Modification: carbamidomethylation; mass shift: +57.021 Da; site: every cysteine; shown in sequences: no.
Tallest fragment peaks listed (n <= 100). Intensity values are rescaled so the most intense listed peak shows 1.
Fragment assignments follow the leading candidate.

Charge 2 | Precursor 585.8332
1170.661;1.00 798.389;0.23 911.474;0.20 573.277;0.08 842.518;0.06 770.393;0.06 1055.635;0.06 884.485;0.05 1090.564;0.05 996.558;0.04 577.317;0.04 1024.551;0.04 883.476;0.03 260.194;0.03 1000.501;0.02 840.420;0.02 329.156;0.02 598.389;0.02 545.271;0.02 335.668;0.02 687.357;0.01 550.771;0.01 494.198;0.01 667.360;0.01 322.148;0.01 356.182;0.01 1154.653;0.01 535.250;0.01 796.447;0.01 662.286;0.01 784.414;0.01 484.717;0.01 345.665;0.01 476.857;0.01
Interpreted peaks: 260.194 -> y2, 598.389 -> y5, 842.518 -> y7, 1055.635 -> y9, 329.156 -> b3, 573.277 -> b5, 335.668 -> b6++, 798.389 -> b7, 911.474 -> b8, 1024.551 -> b9, 770.393 -> a7, 883.476 -> a8, 996.558 -> a9, 577.317 -> precursor-NH3++, 1170.661 -> precursor
Best hit: DGRPFPQIIK - confident
Modified residues: none | Formula: C54H87N15O14 | Monoisotopic mass: 1169.6557 Da | Intensity explained: 85% | Backbone bonds with an ion: 7 of 9 | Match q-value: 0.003 | Protein match: Fructose-bisphosphate aldolase (Aldoart2, A6ZI47) | Termini: one end was not made by the enzyme

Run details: This one is from Mus musculus. Sample details: material: sperm from caudal epididymis; time: 8 weeks old; multiplexed genotypes: Tmem232 knockout and wild type. The proteins had been digested by trypsin. Recorded on timsTOF Pro. Fragment m/z values are singly charged equivalents where a charge could be assigned, and as recorded otherwise.